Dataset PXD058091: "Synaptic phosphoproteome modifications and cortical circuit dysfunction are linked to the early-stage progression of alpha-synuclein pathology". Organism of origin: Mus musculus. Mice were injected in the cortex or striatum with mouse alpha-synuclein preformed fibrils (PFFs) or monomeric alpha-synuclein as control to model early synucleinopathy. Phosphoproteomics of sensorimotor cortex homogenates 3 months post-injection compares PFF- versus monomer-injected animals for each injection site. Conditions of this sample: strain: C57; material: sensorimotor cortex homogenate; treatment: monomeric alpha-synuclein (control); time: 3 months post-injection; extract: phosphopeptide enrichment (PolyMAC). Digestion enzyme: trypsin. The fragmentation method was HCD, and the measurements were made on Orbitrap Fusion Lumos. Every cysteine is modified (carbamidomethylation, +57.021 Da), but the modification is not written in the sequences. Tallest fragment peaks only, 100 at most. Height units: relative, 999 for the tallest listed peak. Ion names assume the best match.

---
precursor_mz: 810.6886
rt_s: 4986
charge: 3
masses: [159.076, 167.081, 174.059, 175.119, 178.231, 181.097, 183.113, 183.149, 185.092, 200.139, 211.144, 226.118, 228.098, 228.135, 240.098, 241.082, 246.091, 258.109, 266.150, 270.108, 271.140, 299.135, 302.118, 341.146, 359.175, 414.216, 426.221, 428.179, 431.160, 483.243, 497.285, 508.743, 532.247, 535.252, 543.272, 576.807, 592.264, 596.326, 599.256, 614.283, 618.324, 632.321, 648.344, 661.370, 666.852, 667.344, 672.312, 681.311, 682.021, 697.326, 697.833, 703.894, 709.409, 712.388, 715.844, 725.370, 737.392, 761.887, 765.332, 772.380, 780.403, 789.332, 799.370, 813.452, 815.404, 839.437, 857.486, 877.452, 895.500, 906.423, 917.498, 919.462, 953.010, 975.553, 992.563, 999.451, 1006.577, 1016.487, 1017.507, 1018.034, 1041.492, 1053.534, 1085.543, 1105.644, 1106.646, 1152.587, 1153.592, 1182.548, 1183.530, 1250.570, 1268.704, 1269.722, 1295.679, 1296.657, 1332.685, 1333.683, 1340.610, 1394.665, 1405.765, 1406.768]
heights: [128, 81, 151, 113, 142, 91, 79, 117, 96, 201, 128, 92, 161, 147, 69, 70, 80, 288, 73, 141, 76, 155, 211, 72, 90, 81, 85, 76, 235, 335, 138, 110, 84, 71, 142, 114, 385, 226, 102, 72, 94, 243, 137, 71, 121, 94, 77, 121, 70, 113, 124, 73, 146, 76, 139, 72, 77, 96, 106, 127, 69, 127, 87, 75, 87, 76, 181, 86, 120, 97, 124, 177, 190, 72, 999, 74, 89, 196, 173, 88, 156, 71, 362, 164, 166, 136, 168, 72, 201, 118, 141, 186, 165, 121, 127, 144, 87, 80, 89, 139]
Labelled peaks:
m/z 661.370: y5
m/z 857.486: y7 +PV
m/z 1250.570: y10 +PES(+79.97)
m/z 174.059: b1 +(+42.01)-M
m/z 302.118: b2 +Q
m/z 431.160: b3 +E
m/z 789.332: b6 +MNL
m/z 999.451: b8 +LP
m/z 1152.587: y10-H3PO4
m/z 576.807: y10-H3PO4 2+
m/z 715.844: y12-H3PO4 2+
m/z 772.380: y13-H3PO4 2+
m/z 1153.592: y10-H3PO4 isotope
Assignment: (+42.01)-MQEMNLLPT(+79.97)PES(+79.97)PVTRQEK
Conf.: 0.90
Other contenders: nothing close
Mods: acetylation on the N-terminus, phosphorylation on T9 and phosphorylation on S12
Matched intensity: 14%
Bonds covered: 8 of 18
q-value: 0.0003
Source protein: 26S proteasome regulatory subunit 6A (Psmc3, O88685)
Species: Mus musculus
Measured neutral mass: 2429.044 Da
Order not shown by the fragments: M4-L6, L7-P8, P10-S12, P13-V14, T15-K19